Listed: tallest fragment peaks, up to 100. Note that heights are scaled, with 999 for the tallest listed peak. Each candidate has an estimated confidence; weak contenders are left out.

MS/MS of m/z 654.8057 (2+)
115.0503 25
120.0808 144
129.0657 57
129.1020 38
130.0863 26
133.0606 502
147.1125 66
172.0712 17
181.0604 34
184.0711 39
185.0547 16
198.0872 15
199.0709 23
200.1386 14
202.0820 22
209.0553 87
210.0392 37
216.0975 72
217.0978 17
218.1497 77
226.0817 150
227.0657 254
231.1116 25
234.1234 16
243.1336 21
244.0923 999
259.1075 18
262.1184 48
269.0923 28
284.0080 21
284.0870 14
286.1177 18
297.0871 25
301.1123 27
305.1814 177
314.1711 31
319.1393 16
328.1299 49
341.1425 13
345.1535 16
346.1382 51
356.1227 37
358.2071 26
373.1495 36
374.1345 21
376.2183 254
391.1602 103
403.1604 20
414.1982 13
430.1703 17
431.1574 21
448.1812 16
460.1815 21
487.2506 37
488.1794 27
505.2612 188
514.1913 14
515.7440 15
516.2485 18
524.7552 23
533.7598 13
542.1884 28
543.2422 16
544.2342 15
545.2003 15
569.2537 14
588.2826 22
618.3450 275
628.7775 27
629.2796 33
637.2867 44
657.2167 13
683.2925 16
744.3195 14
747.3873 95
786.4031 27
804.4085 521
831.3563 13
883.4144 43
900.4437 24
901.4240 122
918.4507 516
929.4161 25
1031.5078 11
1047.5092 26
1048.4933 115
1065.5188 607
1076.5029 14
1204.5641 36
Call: DQFNGELEASAK
Probability correct: 0.99
Modified residues: none; Formula: C55H85N15O22; Precursor error: -1.9 ppm; Matched intensity: 76%; Bond coverage: 10 of 11; Species: Homo sapiens
Ion assignments: 147.1125 y1, 218.1497 y2, 305.1814 y3, 376.2183 y4, 505.2612 y5, 618.3450 y6, 747.3873 y7, 804.4085 y8, 918.4507 y9, 1065.5188 y10, 244.0923 b2, 391.1602 b3, 129.1020 y1-H2O, 130.0863 y1-NH3, 200.1386 y2-H2O, 358.2071 y4-H2O, 487.2506 y5-H2O, 786.4031 y8-H2O, 900.4437 y9-H2O, 901.4240 y9-NH3, 1047.5092 y10-H2O, 1048.4933 y10-NH3, 524.7552 y10-NH3²⁺, 588.2826 y11-H2O²⁺, 226.0817 b2-H2O, 227.0657 b2-NH3, 373.1495 b3-H2O, 374.1345 b3-NH3, 488.1794 b4-NH3, 545.2003 b5-NH3, 216.0975 a2, 172.0712 int. NG, 234.1234 int. FN-CO, 243.1336 int. EL, 262.1184 int. FN, 301.1123 int. NGE, 314.1711 int. LEA, 319.1393 int. FNG, 414.1982 int. NGEL, 448.1812 int. FNGE, 120.0808 imm. F

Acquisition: The sample under study is from Homo sapiens. Frag. method: HCD.